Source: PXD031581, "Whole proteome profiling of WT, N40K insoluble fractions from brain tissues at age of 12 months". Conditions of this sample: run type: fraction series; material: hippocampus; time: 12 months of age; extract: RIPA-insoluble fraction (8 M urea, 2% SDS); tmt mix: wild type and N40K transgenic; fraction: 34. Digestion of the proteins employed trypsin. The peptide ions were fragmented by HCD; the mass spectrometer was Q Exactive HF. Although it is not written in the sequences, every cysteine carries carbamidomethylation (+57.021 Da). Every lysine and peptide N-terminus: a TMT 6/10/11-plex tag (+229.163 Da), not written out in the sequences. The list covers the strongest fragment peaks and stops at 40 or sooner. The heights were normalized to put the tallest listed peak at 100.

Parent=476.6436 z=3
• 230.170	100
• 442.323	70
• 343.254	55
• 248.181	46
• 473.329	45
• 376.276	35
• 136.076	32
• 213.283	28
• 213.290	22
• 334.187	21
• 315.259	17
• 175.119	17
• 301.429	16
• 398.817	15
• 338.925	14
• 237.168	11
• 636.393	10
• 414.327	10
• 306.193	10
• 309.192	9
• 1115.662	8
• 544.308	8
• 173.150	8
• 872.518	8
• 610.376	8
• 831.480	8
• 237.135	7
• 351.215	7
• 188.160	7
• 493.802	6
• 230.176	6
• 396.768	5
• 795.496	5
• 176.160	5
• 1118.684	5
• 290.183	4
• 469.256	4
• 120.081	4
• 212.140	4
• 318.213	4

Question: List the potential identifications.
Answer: LVPPRYPK
Estimated confidence: 98%
Competing matches: none close

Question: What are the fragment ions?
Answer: 230.170: intact tag; 442.323: b2; 343.254: b1; 473.329: y2; 376.276: y1; 136.076: imm. Y; 315.259: a1; 237.168: y2++; 636.393: y3; 414.327: a2; 872.518: y5-NH3; 351.215: int(PPR); 493.802: y6++; 396.768: b5++

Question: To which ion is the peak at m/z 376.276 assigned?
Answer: m/z 376.276 is identified as y1, representing the last residue (K), charge 1+.

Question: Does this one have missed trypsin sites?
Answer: Count: 1. Location: after R5.

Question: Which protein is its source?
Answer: Chloride intracellular channel protein 6 (Clic6, Q8BHB9), residues 443 to 450.